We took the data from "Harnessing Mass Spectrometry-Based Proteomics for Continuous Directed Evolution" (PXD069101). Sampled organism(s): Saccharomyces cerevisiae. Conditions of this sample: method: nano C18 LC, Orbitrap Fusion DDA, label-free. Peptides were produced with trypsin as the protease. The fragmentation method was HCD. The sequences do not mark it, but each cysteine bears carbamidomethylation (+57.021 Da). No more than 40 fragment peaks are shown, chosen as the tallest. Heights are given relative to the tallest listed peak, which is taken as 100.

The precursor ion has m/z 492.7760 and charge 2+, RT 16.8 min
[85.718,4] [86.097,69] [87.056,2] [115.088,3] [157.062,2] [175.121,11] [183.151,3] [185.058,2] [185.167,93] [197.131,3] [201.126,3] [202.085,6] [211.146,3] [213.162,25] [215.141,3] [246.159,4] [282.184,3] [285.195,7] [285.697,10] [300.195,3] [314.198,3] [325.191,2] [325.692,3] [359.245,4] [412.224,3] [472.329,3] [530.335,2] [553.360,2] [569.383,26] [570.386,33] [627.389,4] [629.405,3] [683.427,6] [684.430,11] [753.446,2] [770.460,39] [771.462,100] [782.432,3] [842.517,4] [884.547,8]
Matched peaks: 86.097 [immonium L/I], 175.121 [y1], 215.141 [a2], 314.198 [y5++], 530.335 [y4], 627.389 [y5]
Peptide: EIDPELLR
Chance of being right: 30%
Measured neutral mass: 983.537 Da